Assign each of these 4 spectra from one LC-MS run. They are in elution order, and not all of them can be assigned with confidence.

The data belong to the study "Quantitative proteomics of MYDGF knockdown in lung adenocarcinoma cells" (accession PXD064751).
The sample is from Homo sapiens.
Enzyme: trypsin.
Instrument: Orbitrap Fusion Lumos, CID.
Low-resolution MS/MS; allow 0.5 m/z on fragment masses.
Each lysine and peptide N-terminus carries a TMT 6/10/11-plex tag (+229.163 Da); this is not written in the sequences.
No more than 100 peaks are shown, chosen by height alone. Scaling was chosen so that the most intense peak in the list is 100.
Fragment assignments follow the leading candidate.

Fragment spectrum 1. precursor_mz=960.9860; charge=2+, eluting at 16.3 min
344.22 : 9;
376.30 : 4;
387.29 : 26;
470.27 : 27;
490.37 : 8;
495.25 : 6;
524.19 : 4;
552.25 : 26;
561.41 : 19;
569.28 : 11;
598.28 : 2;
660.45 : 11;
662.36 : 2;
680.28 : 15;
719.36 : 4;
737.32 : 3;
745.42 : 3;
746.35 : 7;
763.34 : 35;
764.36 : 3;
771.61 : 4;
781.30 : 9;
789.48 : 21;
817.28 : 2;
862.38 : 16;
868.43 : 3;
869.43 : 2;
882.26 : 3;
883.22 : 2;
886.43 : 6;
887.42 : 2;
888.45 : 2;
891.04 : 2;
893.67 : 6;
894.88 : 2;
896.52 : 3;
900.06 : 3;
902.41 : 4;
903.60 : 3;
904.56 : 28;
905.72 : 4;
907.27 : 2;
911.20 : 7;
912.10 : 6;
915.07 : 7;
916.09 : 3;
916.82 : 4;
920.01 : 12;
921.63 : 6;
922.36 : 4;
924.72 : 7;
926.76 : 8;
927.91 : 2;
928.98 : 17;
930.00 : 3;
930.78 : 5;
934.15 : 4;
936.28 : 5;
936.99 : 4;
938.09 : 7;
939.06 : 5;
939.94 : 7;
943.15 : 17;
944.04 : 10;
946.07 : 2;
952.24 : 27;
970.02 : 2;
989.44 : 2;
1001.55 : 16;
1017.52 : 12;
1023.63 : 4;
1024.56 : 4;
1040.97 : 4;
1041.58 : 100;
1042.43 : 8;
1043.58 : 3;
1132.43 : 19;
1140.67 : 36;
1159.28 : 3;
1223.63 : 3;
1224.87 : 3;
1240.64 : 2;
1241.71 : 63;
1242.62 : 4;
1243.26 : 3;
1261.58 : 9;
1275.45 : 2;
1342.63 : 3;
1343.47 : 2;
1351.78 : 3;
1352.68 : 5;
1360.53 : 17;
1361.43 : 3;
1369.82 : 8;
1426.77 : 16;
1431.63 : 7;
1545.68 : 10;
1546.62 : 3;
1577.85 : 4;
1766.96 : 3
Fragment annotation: no assignments
Best match: no confident match
Precursor neutral mass: 1919.957 Da

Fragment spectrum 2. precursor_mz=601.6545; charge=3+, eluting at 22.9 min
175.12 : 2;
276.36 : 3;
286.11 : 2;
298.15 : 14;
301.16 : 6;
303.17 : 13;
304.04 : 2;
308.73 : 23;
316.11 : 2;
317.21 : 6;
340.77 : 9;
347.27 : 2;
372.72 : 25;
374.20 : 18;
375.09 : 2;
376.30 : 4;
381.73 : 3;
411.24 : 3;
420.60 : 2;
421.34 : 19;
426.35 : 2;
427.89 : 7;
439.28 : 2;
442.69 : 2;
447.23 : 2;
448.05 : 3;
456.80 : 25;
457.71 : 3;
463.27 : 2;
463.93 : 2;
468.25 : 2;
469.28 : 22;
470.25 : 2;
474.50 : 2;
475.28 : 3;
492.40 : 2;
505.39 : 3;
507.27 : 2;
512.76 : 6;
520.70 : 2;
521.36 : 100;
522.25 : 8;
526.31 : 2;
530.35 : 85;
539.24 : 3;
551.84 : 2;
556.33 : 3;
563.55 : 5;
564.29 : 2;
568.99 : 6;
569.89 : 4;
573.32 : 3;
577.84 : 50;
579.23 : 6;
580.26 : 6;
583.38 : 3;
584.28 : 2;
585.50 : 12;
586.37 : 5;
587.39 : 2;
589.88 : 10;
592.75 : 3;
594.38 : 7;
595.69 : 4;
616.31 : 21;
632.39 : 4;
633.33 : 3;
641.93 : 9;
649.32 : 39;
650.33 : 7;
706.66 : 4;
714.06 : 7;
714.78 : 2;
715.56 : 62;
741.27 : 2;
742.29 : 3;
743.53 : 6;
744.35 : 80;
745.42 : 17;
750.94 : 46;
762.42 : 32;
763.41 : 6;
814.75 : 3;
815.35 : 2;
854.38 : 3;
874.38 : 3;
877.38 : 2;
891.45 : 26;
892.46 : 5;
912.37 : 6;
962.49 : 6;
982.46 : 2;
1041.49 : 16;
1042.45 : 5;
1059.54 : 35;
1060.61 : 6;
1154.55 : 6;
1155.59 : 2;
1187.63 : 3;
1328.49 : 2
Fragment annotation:
521.36	y4 or b8++
530.35	y9++
744.35	b5
715.56	b11++
577.84	b9++
750.94	b12++
649.32	y5
1059.54	y9
762.42	y6
891.45	y7
456.80	b7++
372.72	b5++ or y6-H2O++
308.73	b4++
469.28	b3
616.31	b4
421.34	b6++
374.20	y3
1041.49	b8
303.17	y2
585.50	y10-H2O++
641.93	b10++
650.33	y5 isotope
594.38	y10++
301.16	b1
1154.55	b9
962.49	y8
912.37	b7
1060.61	y9 isotope
763.41	y6 isotope
1042.45	b8 isotope
892.46	y7 isotope
874.38	y7-NH3
1187.63	y10
381.73	y6++
470.25	b3 isotope
375.09	y3 isotope
1155.59	b9 isotope
Best match: APAM(ox)QPAEIQFAQR
Confidence: 0.99
Next best: none in contention
Modified residues: oxidation on M4
Monoisotopic mass: 1801.9348 Da
Precursor error: +3.8 ppm
Protein: Ribosomal RNA processing protein 1 homolog B (RRP1B, Q14684)
Protein's organism: Homo sapiens
Precursor neutral mass: 1801.942 Da

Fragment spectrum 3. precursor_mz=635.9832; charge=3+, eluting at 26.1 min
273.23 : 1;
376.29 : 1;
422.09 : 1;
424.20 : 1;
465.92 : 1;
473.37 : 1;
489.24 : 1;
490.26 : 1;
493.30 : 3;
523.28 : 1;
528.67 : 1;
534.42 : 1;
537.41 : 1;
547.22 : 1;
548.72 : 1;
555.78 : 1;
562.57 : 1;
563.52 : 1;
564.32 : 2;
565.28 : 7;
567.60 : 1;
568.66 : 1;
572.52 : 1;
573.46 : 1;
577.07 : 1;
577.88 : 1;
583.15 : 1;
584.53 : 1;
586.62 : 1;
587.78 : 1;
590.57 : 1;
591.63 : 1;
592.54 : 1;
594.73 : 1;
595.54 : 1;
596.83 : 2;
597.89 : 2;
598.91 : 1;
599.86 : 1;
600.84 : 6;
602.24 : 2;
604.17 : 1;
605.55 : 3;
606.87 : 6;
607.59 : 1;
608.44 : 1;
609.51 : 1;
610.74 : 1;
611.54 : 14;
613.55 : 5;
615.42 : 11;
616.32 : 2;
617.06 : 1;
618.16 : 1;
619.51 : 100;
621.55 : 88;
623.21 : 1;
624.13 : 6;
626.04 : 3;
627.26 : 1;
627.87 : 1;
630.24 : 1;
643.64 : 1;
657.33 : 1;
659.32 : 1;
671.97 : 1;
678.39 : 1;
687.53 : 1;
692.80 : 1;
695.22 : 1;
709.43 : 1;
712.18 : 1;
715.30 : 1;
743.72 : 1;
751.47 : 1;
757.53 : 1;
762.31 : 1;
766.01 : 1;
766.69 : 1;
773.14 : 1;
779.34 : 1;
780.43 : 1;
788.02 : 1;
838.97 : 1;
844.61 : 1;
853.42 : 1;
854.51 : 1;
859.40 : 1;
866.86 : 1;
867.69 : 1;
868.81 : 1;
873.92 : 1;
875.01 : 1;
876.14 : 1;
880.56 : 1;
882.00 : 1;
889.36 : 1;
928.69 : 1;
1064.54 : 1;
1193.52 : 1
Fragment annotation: no assignments
Best match: unknown
Precursor neutral mass: 1904.928 Da

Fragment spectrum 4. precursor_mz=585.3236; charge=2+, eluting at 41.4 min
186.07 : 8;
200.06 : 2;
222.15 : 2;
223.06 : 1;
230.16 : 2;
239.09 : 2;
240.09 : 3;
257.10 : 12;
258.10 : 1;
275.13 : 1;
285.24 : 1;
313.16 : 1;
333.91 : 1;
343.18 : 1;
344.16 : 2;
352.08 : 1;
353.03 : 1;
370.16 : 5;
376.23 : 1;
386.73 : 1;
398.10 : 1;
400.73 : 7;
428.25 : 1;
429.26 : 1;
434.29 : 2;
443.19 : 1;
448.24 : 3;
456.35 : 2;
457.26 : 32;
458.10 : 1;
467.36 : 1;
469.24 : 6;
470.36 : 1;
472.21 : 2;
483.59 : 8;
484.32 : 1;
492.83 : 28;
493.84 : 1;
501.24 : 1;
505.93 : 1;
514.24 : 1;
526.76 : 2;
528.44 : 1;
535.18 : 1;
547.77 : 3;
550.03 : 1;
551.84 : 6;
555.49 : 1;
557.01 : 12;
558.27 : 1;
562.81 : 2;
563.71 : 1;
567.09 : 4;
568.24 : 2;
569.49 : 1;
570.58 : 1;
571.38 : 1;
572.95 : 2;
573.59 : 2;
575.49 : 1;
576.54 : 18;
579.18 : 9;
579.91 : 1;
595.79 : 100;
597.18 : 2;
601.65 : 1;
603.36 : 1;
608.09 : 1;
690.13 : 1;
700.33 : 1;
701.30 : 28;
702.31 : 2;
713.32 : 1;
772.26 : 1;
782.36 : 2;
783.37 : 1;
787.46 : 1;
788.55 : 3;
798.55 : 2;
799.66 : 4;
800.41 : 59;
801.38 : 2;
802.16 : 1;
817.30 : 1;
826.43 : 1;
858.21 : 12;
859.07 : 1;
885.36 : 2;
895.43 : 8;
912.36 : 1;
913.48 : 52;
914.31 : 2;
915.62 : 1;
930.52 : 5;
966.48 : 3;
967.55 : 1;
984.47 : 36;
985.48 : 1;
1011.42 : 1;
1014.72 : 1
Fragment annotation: no assignments
Best match: none found
Precursor neutral mass: 1168.633 Da